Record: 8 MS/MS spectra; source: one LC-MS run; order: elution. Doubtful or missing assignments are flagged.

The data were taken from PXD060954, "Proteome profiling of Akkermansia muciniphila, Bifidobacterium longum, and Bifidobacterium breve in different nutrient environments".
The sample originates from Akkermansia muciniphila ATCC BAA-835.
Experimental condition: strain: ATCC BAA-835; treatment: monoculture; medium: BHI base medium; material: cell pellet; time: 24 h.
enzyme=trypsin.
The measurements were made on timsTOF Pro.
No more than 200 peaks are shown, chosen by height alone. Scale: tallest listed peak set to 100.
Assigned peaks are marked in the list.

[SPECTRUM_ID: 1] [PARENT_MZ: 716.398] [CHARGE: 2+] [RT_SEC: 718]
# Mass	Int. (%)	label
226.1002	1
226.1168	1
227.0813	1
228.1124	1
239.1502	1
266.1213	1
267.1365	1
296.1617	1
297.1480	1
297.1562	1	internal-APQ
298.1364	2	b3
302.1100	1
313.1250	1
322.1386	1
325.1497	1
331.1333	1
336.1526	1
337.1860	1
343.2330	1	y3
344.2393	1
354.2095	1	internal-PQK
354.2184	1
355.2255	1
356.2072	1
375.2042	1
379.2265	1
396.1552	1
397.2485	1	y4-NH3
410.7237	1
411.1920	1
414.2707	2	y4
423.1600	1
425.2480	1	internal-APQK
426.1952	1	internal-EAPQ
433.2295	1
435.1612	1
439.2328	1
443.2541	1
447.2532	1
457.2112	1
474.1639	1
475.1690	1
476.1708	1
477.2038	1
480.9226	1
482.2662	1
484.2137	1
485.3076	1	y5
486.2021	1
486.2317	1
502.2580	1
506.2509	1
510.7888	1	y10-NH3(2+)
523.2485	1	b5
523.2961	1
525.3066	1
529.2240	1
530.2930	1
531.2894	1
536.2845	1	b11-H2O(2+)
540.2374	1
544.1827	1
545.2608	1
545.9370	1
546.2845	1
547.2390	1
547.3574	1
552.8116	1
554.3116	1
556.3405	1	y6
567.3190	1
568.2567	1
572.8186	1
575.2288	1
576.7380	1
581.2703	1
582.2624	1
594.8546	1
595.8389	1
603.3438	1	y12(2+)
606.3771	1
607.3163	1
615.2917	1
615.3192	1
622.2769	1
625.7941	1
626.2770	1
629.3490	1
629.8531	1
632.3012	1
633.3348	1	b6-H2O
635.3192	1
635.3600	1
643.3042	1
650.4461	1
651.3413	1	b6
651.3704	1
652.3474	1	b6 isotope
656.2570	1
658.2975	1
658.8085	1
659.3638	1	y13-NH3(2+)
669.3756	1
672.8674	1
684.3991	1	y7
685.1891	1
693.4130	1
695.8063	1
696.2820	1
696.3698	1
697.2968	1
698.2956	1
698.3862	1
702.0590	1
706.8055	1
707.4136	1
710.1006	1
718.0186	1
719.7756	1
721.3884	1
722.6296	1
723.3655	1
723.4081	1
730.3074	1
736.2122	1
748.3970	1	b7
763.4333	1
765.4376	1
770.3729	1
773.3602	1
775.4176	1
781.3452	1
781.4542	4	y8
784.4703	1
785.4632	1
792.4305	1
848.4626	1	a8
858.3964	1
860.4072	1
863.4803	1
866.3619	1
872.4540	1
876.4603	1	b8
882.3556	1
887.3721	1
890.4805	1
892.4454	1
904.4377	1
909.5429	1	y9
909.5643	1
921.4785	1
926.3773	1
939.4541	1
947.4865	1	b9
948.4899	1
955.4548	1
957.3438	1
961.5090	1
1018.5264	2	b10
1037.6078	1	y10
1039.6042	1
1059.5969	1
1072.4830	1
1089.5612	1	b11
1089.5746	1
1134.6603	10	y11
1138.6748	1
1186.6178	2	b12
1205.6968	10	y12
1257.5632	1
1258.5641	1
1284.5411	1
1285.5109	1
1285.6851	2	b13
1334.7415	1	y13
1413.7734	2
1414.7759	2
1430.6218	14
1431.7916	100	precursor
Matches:
1) PEAPQKPQAAAPVK	almost certain
Modifications: none; Molecular formula: C64H106N18O19; Theoretical neutral mass: 1430.7882 Da; Cleavages seen: 13 of 13; Taxon: Akkermansia muciniphila; Observed mass: 1430.781 Da; Order taken from the database: none

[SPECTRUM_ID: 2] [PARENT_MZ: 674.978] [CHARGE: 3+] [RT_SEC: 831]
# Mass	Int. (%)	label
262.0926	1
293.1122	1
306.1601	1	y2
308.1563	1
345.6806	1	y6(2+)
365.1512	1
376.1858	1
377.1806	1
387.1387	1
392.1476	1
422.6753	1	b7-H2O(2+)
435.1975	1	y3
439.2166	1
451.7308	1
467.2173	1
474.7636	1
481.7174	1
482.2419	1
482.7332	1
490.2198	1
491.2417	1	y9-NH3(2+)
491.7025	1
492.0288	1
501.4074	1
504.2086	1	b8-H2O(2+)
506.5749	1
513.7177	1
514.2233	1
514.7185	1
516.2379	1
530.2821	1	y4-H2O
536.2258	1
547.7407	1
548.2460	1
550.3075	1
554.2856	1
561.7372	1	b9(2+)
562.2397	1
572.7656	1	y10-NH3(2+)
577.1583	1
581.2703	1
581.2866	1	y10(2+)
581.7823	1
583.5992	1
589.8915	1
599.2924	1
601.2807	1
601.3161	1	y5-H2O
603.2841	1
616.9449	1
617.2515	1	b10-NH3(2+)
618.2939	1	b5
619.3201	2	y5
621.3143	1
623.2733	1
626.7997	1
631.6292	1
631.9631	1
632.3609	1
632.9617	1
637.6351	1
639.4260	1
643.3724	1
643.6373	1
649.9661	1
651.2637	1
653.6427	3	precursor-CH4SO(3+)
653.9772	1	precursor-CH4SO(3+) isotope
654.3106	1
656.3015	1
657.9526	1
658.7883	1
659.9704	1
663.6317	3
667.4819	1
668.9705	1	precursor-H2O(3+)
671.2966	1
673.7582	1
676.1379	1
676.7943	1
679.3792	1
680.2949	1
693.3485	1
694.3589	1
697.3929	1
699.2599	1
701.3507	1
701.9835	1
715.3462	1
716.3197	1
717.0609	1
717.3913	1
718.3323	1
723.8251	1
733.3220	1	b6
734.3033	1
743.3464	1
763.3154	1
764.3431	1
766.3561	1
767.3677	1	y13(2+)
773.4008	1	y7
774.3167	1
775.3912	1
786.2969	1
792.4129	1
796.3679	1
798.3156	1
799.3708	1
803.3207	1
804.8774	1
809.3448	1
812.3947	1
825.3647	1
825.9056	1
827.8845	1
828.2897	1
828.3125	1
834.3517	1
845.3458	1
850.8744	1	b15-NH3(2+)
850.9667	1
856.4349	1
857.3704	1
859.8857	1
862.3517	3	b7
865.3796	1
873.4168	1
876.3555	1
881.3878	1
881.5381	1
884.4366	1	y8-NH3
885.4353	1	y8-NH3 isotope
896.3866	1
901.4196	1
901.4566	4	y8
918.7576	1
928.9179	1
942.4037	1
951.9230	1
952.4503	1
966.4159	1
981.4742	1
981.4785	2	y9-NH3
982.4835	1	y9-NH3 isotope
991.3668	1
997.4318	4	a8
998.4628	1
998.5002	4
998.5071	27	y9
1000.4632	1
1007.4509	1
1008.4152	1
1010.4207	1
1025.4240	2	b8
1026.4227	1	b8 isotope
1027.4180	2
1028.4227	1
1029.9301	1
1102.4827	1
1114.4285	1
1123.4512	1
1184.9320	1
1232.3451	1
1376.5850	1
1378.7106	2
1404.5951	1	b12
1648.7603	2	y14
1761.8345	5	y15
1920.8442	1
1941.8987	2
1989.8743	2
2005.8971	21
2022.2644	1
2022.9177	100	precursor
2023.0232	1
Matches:
1) NM(ox)IDKDEYPQT(-h2o)AAIEMR	less likely
Observed mass: 2021.912 Da

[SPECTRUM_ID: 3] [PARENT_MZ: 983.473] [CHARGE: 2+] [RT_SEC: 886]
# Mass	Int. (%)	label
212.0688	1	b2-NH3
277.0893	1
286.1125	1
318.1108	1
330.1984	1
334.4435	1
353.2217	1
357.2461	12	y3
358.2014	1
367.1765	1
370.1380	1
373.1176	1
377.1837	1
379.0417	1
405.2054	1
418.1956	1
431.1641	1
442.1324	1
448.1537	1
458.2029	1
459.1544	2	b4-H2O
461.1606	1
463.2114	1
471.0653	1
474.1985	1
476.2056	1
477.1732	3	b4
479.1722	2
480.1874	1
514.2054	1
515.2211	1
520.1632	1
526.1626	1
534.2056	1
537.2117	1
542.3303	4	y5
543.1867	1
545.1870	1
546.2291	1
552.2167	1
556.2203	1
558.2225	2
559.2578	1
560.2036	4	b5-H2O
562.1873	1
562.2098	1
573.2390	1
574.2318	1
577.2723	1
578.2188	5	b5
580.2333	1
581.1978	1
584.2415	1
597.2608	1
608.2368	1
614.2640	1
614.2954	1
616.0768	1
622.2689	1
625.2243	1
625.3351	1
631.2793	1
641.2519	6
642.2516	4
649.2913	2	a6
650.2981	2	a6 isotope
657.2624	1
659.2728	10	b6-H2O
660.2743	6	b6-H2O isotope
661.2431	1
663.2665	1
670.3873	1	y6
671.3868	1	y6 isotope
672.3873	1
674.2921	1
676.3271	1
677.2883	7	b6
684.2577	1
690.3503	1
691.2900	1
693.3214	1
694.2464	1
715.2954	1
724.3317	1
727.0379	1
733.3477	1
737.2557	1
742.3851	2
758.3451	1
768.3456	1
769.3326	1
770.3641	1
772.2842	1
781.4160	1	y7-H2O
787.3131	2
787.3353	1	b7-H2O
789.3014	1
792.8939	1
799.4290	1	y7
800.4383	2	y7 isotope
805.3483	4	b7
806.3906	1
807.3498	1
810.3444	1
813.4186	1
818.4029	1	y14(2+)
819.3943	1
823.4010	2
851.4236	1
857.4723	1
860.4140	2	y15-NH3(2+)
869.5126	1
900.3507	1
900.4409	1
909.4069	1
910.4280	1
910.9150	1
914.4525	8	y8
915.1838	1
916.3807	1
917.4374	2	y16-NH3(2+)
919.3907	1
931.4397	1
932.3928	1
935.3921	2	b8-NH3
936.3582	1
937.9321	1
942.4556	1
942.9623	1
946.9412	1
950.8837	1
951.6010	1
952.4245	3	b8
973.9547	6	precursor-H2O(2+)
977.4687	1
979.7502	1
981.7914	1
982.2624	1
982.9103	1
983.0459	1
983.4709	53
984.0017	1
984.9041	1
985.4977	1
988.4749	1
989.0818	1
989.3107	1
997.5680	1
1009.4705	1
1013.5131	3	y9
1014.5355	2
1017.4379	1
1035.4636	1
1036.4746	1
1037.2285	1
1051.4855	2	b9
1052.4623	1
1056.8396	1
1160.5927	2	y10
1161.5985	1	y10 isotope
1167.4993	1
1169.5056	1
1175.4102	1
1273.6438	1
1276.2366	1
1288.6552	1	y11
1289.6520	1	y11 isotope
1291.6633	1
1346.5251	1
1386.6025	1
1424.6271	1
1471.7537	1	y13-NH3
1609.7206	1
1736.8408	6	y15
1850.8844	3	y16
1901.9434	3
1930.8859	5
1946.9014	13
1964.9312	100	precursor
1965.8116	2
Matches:
1) NNTM(ox)TVQFVDEQGQPIK via the M+1 peak	almost certain
Modifications: oxidation on M4; Molecular formula: C83H133N23O30S; Theoretical neutral mass: 1963.9309 Da; Cleavages seen: 13 of 16; Taxon: Akkermansia muciniphila; Observed mass: 1964.931 Da (M+1 peak); Order taken from the database: G13-Q14, P15-K17

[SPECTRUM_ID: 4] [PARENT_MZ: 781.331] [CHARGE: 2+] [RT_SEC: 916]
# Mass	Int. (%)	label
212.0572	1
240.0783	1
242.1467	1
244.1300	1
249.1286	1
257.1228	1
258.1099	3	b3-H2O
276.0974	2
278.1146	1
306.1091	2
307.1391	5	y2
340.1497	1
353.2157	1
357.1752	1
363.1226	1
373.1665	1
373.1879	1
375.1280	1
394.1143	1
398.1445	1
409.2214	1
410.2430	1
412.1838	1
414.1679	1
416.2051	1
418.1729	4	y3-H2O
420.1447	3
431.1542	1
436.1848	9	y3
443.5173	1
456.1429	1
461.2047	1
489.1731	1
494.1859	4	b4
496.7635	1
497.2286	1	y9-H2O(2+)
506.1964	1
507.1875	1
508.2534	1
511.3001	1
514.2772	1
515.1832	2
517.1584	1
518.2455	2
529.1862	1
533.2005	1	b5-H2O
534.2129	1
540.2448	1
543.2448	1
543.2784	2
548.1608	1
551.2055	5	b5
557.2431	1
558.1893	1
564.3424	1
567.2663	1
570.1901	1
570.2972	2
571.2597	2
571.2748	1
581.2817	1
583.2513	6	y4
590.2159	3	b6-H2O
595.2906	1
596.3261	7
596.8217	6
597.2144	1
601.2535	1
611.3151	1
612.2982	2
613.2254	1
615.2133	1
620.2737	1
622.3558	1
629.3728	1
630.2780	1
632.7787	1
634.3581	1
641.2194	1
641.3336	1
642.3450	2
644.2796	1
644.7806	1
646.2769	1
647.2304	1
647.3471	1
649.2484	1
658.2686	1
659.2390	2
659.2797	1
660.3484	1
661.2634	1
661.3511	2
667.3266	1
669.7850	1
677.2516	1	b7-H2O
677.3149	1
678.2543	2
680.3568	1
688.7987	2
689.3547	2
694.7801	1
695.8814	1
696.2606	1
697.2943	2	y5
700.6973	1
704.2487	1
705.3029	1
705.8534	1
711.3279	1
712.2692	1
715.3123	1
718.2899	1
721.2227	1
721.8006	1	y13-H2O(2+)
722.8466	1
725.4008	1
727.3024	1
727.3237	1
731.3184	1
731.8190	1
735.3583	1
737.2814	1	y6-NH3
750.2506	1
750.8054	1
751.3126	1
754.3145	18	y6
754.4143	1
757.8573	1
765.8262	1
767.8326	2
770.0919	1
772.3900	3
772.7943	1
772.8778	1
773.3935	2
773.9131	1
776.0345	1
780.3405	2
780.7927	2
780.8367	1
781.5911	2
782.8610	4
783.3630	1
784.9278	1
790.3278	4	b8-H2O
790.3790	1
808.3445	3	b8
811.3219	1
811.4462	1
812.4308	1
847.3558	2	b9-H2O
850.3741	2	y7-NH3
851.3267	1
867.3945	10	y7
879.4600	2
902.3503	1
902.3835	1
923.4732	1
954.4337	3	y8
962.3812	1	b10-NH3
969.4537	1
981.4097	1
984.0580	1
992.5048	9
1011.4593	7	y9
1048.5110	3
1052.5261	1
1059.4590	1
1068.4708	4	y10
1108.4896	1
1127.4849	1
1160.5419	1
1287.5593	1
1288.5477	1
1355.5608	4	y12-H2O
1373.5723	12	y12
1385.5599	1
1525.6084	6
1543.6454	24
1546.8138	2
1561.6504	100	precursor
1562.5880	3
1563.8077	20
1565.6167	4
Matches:
1) TSSW(diox)GGSLGNFEC(cam)K	highly likely
Modifications: dioxidation on W4 and carbamidomethylation on C13; Molecular formula: C65H96N18O25S; Theoretical neutral mass: 1560.6515 Da; Cleavages seen: 10 of 13; Taxon: Akkermansia muciniphila; Observed mass: 1560.647 Da; Order taken from the database: T1-S2, S3-W4, C13-K14

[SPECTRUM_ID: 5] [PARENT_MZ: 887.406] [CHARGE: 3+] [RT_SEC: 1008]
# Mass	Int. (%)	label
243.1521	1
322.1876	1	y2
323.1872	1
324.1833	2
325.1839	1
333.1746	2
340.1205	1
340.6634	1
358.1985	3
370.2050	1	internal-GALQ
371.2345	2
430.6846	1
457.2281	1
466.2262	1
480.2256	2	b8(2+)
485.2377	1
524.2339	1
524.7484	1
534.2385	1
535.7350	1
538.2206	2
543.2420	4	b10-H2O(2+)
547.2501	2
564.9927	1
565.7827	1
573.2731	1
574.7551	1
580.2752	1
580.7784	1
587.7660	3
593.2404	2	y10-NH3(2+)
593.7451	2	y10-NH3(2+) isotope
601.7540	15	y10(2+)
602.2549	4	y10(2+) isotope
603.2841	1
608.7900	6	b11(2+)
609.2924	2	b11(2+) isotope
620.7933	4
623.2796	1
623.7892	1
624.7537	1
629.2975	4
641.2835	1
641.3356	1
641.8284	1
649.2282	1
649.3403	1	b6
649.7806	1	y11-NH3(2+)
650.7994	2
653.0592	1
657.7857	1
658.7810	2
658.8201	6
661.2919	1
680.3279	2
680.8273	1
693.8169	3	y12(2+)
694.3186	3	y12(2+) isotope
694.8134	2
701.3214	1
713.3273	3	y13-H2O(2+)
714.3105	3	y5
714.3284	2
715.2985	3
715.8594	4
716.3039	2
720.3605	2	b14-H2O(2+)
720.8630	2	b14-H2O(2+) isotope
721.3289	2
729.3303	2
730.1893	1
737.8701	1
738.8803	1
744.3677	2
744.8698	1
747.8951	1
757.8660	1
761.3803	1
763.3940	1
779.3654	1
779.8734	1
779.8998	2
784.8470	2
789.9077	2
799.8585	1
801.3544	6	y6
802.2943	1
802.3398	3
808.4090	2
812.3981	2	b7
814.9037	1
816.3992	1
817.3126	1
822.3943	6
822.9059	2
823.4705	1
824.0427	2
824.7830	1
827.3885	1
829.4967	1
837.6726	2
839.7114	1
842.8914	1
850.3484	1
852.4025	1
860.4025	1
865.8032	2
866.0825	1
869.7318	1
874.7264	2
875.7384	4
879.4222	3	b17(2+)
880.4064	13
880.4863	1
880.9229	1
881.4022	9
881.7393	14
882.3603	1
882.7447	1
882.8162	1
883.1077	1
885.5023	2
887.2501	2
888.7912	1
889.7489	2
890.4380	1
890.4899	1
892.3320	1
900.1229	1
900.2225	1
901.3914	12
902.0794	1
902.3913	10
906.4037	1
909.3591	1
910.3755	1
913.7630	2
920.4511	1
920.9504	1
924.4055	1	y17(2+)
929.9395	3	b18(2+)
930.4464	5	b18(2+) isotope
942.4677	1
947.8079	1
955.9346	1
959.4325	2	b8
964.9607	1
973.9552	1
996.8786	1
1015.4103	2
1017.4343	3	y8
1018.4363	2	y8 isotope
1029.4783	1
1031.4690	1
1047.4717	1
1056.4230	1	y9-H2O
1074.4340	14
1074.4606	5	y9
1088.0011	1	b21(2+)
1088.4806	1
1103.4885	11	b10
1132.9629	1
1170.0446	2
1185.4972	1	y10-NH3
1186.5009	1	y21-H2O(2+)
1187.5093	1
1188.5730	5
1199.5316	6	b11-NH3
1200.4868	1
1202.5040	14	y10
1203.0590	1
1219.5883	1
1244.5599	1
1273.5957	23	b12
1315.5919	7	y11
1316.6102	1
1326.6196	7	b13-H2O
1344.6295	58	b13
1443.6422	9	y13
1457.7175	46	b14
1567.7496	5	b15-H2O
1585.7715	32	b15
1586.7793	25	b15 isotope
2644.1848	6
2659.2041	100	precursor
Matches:
1) VVAQHNYM(ox)SGLGALQGDTSNDYFR via the M+1 peak	almost certain
Modifications: oxidation on M8; Molecular formula: C114H171N33O39S; Theoretical neutral mass: 2658.2133 Da; Cleavages seen: 15 of 23; Taxon: Akkermansia muciniphila; Observed mass: 2659.196 Da (M+1 peak); Order taken from the database: V1-N6, S9-G10, N20-D21, F23-R24

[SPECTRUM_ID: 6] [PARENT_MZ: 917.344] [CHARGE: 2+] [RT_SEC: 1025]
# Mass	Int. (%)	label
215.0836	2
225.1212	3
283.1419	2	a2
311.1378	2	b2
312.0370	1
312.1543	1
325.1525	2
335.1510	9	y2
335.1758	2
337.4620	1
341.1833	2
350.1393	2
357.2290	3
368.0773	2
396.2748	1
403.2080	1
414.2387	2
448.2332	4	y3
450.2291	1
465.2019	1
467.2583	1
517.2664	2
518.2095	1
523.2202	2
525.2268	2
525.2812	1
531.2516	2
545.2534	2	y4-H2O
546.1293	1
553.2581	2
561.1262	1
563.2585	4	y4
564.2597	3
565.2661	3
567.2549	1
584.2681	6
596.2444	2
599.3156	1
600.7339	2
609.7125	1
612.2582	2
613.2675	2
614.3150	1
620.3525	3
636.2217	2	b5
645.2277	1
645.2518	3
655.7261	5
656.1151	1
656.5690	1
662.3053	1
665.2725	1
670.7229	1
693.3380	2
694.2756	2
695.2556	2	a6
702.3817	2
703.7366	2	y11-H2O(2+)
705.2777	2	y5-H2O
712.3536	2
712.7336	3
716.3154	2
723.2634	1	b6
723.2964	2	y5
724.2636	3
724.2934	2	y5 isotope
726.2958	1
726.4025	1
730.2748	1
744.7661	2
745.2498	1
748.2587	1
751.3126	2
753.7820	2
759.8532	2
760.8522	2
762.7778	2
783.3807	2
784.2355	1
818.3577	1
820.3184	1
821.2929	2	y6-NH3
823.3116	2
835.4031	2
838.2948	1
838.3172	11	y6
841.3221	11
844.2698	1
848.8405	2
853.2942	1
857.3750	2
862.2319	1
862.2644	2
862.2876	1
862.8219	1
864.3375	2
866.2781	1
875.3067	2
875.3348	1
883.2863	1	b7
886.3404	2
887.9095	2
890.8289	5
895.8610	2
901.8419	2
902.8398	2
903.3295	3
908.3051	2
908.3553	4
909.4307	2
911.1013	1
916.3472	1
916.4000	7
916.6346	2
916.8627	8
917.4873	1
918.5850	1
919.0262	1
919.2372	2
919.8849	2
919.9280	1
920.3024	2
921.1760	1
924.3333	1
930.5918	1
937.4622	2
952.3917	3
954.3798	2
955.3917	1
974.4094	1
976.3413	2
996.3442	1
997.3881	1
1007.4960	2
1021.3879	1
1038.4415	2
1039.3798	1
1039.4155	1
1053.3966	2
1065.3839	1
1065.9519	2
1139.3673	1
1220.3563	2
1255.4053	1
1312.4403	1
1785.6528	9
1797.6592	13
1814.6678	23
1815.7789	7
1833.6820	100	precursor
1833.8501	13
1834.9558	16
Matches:
1) FYVDSSC(cam)IDC(cam)DLC(cam)R with an aluminium ion in place of three protons (+23.958 Da); the site is not settled	about even
Observed mass: 1832.673 Da

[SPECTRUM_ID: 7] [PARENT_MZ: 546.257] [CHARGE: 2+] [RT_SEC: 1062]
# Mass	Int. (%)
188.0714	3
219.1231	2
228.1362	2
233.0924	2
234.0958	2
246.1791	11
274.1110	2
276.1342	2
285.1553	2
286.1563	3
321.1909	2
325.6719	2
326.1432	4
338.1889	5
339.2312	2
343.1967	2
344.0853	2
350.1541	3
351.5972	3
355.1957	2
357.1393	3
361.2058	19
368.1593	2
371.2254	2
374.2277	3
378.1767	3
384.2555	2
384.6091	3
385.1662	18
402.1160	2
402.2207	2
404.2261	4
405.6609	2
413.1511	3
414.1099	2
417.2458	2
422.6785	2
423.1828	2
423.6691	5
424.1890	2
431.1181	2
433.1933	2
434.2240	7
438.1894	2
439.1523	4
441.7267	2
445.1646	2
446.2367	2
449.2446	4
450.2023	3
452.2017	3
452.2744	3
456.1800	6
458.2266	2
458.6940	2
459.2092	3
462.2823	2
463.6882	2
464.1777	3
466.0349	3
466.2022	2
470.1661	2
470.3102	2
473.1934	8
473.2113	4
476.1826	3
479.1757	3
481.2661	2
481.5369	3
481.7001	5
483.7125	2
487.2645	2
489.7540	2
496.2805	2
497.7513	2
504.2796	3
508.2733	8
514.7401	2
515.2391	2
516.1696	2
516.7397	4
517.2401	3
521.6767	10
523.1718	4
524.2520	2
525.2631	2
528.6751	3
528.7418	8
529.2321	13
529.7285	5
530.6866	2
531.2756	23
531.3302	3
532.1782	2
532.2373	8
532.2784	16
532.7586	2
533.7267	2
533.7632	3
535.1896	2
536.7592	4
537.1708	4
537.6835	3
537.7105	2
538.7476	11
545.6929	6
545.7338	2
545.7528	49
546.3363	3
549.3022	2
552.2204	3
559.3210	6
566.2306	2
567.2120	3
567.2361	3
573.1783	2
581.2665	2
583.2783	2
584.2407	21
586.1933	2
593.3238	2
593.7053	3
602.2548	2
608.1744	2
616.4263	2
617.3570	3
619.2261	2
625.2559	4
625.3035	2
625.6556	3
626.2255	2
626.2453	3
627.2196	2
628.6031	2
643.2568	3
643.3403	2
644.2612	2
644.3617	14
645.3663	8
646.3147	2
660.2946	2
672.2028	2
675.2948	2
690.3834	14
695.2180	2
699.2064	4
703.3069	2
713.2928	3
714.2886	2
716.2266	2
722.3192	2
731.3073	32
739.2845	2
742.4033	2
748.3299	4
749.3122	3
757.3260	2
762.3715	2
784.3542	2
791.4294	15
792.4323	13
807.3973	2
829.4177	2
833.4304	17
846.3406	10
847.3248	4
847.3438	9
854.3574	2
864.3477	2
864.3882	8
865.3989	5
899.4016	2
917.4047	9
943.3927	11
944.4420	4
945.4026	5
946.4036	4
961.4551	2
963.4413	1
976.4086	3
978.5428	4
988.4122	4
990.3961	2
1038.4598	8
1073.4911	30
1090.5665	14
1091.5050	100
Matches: unidentified
Observed mass: 1090.499 Da

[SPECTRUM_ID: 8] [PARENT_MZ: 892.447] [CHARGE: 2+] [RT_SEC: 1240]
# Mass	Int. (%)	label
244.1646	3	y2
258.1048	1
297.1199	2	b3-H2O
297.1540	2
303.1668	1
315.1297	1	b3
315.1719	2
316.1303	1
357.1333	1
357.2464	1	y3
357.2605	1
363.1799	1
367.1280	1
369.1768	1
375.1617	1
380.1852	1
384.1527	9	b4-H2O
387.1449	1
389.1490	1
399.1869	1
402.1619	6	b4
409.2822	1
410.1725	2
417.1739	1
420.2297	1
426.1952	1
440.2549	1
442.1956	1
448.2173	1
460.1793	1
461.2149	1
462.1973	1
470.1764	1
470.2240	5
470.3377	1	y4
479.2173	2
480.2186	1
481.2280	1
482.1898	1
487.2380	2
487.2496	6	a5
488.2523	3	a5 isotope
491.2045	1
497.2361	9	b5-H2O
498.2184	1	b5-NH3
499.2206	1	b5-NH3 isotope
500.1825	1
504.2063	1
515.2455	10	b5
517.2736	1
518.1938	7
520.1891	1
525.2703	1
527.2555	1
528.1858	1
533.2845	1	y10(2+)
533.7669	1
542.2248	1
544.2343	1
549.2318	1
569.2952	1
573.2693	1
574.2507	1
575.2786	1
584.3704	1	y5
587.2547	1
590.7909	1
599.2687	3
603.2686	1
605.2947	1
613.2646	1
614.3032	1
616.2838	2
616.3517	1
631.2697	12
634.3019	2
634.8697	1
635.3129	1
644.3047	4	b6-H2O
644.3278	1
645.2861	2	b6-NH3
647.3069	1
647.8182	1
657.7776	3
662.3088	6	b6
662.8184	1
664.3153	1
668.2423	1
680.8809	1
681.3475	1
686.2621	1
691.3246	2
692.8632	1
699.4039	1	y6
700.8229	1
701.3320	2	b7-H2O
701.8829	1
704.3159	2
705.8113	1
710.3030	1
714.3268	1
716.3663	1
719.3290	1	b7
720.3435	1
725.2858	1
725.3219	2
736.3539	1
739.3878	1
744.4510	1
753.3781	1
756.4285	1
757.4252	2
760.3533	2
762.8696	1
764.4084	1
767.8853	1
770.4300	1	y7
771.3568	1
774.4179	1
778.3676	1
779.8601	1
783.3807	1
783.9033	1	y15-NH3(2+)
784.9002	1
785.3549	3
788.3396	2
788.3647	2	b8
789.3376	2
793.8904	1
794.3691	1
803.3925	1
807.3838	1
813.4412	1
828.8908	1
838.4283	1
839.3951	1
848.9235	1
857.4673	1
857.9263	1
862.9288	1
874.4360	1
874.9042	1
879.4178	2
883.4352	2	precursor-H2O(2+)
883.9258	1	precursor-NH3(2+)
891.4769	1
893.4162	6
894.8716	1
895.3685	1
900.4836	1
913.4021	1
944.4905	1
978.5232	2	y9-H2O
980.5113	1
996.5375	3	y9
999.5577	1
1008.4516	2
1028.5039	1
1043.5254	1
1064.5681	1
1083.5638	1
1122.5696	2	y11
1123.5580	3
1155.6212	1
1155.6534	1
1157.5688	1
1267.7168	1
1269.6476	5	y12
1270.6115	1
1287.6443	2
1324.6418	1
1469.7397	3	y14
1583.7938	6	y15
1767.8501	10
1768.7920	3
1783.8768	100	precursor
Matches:
1) AENSIFGS(-h2o)PEADNLLPK	more likely than not
2) AENSIFGSPEAD(-h2o)NLLPK	less likely
Taxon: Akkermansia muciniphila; Observed mass: 1782.879 Da